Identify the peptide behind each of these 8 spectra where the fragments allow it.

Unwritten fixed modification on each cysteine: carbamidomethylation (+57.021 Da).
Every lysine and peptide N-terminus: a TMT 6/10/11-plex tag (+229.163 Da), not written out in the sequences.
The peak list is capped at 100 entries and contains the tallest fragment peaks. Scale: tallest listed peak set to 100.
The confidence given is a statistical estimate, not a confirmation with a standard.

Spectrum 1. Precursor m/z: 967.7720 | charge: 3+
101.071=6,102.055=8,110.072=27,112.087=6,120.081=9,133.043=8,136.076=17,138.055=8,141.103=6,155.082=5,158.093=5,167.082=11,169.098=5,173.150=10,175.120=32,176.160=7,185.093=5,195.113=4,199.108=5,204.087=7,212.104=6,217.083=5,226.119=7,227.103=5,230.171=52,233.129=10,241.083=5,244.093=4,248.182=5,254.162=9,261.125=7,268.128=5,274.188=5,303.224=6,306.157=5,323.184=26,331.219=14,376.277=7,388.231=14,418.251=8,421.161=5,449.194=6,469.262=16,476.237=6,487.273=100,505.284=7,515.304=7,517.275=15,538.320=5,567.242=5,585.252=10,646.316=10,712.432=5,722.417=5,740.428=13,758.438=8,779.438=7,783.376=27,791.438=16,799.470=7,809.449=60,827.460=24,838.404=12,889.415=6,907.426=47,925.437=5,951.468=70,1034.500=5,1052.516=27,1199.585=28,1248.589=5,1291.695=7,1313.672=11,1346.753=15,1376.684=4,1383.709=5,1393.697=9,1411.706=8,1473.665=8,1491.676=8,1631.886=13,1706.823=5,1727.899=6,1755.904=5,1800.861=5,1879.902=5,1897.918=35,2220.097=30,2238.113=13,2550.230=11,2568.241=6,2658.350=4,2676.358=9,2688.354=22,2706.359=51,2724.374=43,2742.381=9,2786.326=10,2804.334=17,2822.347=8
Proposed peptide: TSS[Phospho]PRSPPS[Phospho]SSEIFTPAHEENVR
Match probability: 35%
Close rivals: TSS[Phospho]PRSPPSS[Phospho]SEIFTPAHEENVR, probability 35%; TSS[Phospho]PRSPPSSS[Phospho]EIFTPAHEENVR, probability 25%
The peaks do not settle the modification site.
Protein: Mapk-regulated corepressor-interacting protein 1 (MCRIP1, C9JLW8); Species: Homo sapiens; Observed mass: 2900.294 Da
Ion assignments for the first candidate: immonium E at 102.055, immonium H at 110.072, immonium R-NH3 at 112.087, immonium F at 120.081, y1-NH3 at 158.093, y1 at 175.120, tag ion at 230.171, y2 at 274.188, a1 at 303.224, internal PAH at 306.157, b1 at 331.219, y3 at 388.231, b2 at 418.251, internal S[Phospho]PR at 421.161, y8(2+) at 476.237, b3-H3PO4 at 487.273, y4 at 517.275, b3-H2O at 567.242, b3 at 585.252, y5 at 646.316, b5-H3PO4 at 740.428, y6 at 783.376, b6-H3PO4 at 827.460, b5 at 838.404, b6-H2O at 907.426, b6 at 925.437, y8 at 951.468, y9-H2O at 1034.500, y9 at 1052.516, y10 at 1199.585, b12-H3PO4 at 1491.676

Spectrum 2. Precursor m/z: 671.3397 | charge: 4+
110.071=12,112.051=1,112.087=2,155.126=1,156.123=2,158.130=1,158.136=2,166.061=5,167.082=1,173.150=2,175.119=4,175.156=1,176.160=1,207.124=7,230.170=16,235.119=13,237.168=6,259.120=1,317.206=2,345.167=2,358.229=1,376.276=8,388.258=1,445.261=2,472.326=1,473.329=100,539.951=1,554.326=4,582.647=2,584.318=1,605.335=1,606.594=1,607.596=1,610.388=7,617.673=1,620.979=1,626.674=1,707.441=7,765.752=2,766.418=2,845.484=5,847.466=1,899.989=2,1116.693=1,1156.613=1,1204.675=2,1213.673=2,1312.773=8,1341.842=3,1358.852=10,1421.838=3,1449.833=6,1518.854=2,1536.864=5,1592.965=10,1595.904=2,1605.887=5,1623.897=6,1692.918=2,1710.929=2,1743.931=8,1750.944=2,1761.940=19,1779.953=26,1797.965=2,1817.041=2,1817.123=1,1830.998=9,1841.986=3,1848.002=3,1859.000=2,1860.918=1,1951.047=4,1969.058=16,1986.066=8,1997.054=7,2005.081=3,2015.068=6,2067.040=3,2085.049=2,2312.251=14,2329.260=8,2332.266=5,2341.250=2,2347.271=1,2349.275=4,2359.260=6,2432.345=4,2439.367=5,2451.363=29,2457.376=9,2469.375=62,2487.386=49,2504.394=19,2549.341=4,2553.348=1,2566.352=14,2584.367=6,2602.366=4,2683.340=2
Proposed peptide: SKTPSRQS[Phospho]HSSSS[Phospho]PHPK
Match probability: 40%
Close rivals: SKTPS[Phospho]RQSHSSSS[Phospho]PHPK, probability 20%; SKTPSRQSHS[Phospho]SSS[Phospho]PHPK, probability 15%; SKTPSRQSHSS[Phospho]SS[Phospho]PHPK, probability 5%; something unlisted, probability 20%
The peaks do not settle the modification site.
Protein: Serine/arginine repetitive matrix protein 2 (SRRM2, Q9UQ35); Species: Homo sapiens; Observed mass: 2681.330 Da
Ion assignments for the first candidate: immonium H at 110.071, immonium R-NH3 at 112.087, tag ion at 230.170, y2(2+) at 237.168, b1 at 317.206, y1 at 376.276, b3(2+) at 388.258, y2 at 473.329, y3 at 610.388, y4 at 707.441, b8-H3PO4 at 1312.773, b9-H3PO4 at 1449.833, b10-H3PO4 at 1536.864, b11-H3PO4 at 1623.897, b12-H3PO4 at 1710.929

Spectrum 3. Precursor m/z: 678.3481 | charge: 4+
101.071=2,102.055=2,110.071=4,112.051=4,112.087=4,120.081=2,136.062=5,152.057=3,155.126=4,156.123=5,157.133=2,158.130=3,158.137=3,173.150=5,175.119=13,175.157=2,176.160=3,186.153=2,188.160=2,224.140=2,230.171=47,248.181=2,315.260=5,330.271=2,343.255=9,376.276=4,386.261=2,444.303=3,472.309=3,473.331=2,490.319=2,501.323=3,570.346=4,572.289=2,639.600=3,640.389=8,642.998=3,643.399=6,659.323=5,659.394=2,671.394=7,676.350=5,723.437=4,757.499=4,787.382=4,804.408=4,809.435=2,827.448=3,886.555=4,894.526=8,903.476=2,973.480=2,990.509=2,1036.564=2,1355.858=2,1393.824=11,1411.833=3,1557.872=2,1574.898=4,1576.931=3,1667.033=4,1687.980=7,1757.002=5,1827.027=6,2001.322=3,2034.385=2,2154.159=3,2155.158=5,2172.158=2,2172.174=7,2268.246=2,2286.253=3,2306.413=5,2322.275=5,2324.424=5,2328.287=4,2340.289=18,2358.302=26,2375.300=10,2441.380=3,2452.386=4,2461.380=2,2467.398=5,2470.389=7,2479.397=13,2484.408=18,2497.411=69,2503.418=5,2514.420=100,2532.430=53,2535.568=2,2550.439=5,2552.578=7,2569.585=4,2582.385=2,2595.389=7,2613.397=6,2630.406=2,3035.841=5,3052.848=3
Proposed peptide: LTGS[Phospho]TSS[Phospho]LNKLSVQSSGNRR
Match probability: 50%
Close rivals: LTGS[Phospho]TS[Phospho]SLNKLSVQSSGNRR, probability 20%; LTGSTS[Phospho]S[Phospho]LNKLSVQSSGNRR, probability 10%; LTGST[Phospho]SS[Phospho]LNKLSVQSSGNRR, probability 5%; something unlisted, probability 15%
The peaks do not settle the modification site.
Protein: Exocyst complex component 1 (EXOC1, Q9NV70); Species: Homo sapiens; Observed mass: 2709.363 Da
Ion assignments for the first candidate: immonium Q at 101.071, immonium R-NH3 at 112.087, y1 at 175.119, tag ion at 230.171, a1 at 315.260, b1 at 343.255, b2 at 444.303, a3 at 473.331, b3 at 501.323, b4-H3PO4 at 570.346, y5-NH3 at 572.289, y6-NH3 at 659.323, b5-H3PO4 at 671.394, y6 at 676.350, y7-NH3 at 787.382, y7 at 804.408, y8 at 903.476, y9-NH3 at 973.480, y9 at 990.509, y12-NH3 at 1557.872, y12 at 1574.898, y13 at 1687.980, y14-H3PO4 at 1757.002

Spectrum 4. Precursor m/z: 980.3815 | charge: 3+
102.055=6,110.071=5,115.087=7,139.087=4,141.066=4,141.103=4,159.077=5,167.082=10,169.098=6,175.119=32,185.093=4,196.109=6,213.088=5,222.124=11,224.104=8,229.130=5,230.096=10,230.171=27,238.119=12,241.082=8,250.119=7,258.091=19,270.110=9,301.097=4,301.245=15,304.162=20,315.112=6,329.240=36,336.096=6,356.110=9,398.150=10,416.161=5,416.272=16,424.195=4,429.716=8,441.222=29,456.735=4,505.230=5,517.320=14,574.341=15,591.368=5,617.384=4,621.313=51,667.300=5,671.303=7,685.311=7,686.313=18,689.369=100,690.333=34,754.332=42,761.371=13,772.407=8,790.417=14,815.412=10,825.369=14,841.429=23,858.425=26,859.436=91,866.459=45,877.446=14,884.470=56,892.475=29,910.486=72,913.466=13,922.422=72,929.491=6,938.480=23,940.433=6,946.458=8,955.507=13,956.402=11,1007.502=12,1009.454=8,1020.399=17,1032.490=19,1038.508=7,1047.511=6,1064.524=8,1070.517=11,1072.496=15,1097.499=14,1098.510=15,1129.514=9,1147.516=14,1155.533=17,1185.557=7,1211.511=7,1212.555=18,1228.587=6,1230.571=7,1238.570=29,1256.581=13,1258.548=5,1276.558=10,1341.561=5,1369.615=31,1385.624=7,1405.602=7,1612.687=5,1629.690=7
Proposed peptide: VSTGDTSPCGTEEDS[Phospho]SPAS[Phospho]PM[Oxidation]HER
Match probability: 45%
Close rivals: VSTGDTSPCGT[Phospho]EEDSSPAS[Phospho]PM[Oxidation]HER, probability 35%; VSTGDTS[Phospho]PCGTEEDSSPAS[Phospho]PM[Oxidation]HER, probability 15%
The peaks do not settle the modification site.
Protein: Uncharacterized protein KIAA0930 (KIAA0930, Q6ICG6); Species: Homo sapiens; Observed mass: 2938.123 Da
Ion assignments for the first candidate: immonium E at 102.055, immonium H at 110.071, y1 at 175.119, tag ion at 230.171, a1 at 301.245, y2 at 304.162, internal PCG at 315.112, b1 at 329.240, internal PAS[Phospho] at 336.096, internal PCGT at 416.161, b2 at 416.272, y3-NH3 at 424.195, y3 at 441.222, y9-H3PO4(2+) at 505.230, b3 at 517.320, b4 at 574.341, y5-CH4SO at 621.313, y5-H2O at 667.300, y5 at 685.311, b5 at 689.369, y6-H3PO4 at 754.332, b6-H2O at 772.407, b6 at 790.417, y7-H3PO4 at 825.369, b7-H2O at 859.436, b7 at 877.446, y8-H3PO4 at 922.422, y8-CH4SO at 956.402, y9-H3PO4 at 1009.454, y8 at 1020.399

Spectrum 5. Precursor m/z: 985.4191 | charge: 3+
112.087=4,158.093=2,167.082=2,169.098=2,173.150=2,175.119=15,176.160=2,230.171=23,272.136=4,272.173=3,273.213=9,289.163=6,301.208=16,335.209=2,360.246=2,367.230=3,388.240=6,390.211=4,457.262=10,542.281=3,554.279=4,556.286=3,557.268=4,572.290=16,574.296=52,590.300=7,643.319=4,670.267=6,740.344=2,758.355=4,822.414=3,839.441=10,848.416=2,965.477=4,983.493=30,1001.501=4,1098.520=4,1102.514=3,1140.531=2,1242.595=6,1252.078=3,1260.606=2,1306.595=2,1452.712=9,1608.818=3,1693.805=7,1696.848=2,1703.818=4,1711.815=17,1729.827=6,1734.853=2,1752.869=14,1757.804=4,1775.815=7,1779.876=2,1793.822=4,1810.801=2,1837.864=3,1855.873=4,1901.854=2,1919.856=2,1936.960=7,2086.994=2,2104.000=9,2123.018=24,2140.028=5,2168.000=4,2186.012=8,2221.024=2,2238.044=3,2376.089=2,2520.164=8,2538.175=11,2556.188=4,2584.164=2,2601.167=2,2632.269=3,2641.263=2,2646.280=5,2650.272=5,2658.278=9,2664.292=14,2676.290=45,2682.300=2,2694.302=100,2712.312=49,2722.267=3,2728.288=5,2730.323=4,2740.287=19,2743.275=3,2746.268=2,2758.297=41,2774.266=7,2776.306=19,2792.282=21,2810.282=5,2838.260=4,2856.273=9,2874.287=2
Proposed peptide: ASS[Phospho]DGEGTM[Oxidation]SRPASVDGSPVS[Phospho]PSTNR
Match probability: 95%
Calculated mass: 2953.2365 Da; Error: -0.3 ppm; Protein: Insulin receptor substrate 1 (IRS1, P35568); Species: Homo sapiens; Observed mass: 2953.235 Da
Ion assignments: immonium R-NH3 at 112.087, y1-NH3 at 158.093, y1 at 175.119, tag ion at 230.171, y2-NH3 at 272.136, a1 at 273.213, y2 at 289.163, b1 at 301.208, a2 at 360.246, b2 at 388.240, y3 at 390.211, b3-H3PO4 at 457.262, y5-H2O at 556.286, y5-NH3 at 557.268, b4-H3PO4 at 572.290, y5 at 574.296, y6-H3PO4 at 643.319, b4 at 670.267, b6-H3PO4 at 758.355, y8-H3PO4 at 839.441, y10-H3PO4 at 983.493, y11-H3PO4 at 1098.520, b11-H3PO4 at 1306.595, y15-H3PO4 at 1452.712, y16-H3PO4 at 1608.818, b16-H3PO4 at 1775.815, y17 at 1793.822, b18-H3PO4 at 1919.856

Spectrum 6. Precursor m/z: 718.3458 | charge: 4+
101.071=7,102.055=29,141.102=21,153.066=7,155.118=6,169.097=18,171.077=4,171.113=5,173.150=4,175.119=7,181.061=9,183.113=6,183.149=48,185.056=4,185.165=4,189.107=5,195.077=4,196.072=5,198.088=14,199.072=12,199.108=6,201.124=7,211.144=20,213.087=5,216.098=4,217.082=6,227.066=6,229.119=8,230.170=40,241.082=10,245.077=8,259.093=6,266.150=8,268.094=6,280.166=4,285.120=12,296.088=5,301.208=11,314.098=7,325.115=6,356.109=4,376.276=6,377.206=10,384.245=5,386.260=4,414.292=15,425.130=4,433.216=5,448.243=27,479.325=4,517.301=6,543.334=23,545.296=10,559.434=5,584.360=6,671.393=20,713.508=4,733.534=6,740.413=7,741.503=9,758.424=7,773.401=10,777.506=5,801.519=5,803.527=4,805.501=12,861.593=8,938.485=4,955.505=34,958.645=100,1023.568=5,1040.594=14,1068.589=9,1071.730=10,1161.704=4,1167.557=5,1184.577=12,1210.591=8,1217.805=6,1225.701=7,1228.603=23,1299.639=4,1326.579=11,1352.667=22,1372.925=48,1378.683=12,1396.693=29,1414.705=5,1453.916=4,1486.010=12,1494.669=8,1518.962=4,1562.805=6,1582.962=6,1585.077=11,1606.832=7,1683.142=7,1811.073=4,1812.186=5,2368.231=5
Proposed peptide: ALEQSQS[Phospho]LPLPAPTSTS[Phospho]PSRGNSR
Match probability: 40%
Close rivals: ALEQSQS[Phospho]LPLPAPTS[Phospho]TSPSRGNSR, probability 25%; ALEQSQS[Phospho]LPLPAPT[Phospho]STSPSRGNSR, probability 20%; ALEQSQS[Phospho]LPLPAPTST[Phospho]SPSRGNSR, probability 10%
The peaks do not settle the modification site.
Protein: Guanine nucleotide exchange factor DBS (MCF2L, O15068); Species: Homo sapiens; Observed mass: 2869.354 Da
Ion assignments for the first candidate: immonium Q at 101.071, immonium E at 102.055, y1 at 175.119, tag ion at 230.170, internal PAP at 266.150, b1 at 301.208, b2 at 414.292, y4 at 433.216, b3 at 543.334, b4 at 671.393, b5-H2O at 740.413, b5 at 758.424, y7 at 773.401, b7-H3PO4 at 955.505, b8-H3PO4 at 1068.589, y12-H3PO4 at 1228.603, y13-H3PO4 at 1299.639, y12 at 1326.579, y14-H3PO4 at 1396.693, y14 at 1494.669, y16-H3PO4 at 1606.832

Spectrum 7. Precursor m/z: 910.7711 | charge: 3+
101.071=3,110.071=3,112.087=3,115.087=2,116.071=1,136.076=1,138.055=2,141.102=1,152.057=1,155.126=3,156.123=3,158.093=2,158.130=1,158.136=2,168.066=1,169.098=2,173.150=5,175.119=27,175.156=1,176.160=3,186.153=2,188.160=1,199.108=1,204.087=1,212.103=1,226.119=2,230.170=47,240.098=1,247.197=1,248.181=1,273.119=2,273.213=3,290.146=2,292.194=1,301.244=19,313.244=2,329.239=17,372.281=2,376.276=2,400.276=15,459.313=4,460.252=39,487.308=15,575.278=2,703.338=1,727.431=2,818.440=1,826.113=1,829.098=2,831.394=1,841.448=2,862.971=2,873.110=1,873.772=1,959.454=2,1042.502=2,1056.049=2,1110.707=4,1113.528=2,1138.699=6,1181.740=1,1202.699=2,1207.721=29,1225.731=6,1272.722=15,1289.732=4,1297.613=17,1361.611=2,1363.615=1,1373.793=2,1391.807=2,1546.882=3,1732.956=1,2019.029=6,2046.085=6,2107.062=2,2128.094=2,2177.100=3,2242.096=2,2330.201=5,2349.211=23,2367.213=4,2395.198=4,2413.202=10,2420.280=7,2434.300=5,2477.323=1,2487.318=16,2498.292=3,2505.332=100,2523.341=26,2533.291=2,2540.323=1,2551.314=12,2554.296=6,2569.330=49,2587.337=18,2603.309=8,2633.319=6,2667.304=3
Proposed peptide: VASPM[Oxidation]NKSPS[Phospho]AM[Oxidation]QQQDGLDR
Match probability: 50%
Close rivals: VASPM[Oxidation]NKS[Phospho]PSAM[Oxidation]QQQDGLDR, probability 50%
The peaks do not settle the modification site.
Protein: TBC1 domain family member 4 (TBC1D4, O60343); Species: Homo sapiens; Observed mass: 2729.291 Da
Ion assignments for the first candidate: immonium Q at 101.071, immonium R-NH3 at 112.087, y1-NH3 at 158.093, y1 at 175.119, tag ion at 230.170, y2-NH3 at 273.119, y2 at 290.146, a1 at 301.244, b1 at 329.239, a2 at 372.281, b2 at 400.276, a3 at 459.313, y4 at 460.252, b3 at 487.308, y5 at 575.278, y6 at 703.338, y7 at 831.394, y8 at 959.454, y10-CH4SO at 1113.528, b7-CH4SO at 1138.699, b7 at 1202.699, b8-CH4SO at 1225.731, b8 at 1289.732

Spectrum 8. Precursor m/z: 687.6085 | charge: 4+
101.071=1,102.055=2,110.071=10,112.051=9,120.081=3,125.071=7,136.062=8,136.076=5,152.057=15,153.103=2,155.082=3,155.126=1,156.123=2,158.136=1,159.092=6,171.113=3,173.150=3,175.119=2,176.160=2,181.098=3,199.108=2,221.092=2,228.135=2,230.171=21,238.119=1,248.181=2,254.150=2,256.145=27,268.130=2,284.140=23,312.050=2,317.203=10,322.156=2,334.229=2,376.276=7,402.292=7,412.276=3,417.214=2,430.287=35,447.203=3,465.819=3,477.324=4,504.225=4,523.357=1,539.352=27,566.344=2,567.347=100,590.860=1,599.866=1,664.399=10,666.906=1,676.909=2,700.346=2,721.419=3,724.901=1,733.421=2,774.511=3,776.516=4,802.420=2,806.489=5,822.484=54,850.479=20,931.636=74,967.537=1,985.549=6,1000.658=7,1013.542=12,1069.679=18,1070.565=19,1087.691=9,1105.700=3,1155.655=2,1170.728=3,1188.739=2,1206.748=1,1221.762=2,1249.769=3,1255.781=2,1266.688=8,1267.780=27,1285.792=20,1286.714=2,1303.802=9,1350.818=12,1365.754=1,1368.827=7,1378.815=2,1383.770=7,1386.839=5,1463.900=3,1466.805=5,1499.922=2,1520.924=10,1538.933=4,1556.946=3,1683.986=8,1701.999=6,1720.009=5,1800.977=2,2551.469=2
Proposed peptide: SLHPWYGIT[Phospho]PTSS[Phospho]PKTK
Match probability: 85%
Close rivals: SLHPWYGIT[Phospho]PT[Phospho]SSPKTK, probability 10%
The peaks do not settle the modification site.
Calculated mass: 2746.4105 Da; Error: -2.0 ppm; Protein: MICAL-like protein 1 (MICALL1, Q8N3F8); Species: Homo sapiens; Observed mass: 2746.405 Da
Ion assignments for the first candidate: immonium H at 110.071, immonium Y at 136.076, immonium W at 159.092, internal GI at 171.113, internal PT-H2O at 181.098, internal PT at 199.108, internal YG at 221.092, tag ion at 230.171, internal PW-CO at 256.145, internal PW at 284.140, b1 at 317.203, y1 at 376.276, a2 at 402.292, b2-H2O at 412.276, b2 at 430.287, internal PWY at 447.203, y2 at 477.324, internal PWYG at 504.225, a3 at 539.352, b3 at 567.347, b4 at 664.399, a5 at 822.484, b5 at 850.479, y4 at 931.636, a6 at 985.549, y5-H3PO4 at 1000.658, b6 at 1013.542, b7 at 1070.565, y6-H3PO4 at 1087.691, y7-H3PO4 at 1188.739, b9-H3PO4 at 1266.688, y8-H3PO4 at 1285.792, y7 at 1286.714, y8-H2O at 1365.754, y8 at 1383.770, y9-H3PO4 at 1466.805

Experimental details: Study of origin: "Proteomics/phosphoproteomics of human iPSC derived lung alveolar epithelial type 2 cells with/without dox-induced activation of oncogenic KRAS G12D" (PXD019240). The sample was obtained from Homo sapiens. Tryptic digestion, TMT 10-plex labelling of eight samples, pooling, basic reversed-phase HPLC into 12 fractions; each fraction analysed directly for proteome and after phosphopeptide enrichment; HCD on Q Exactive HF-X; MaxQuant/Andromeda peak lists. Proteins were proteolysed with trypsin. Measurements were performed with Q Exactive HF-X as the instrument. Where isotope peaks gave a fragment's charge, it was converted to its singly charged m/z.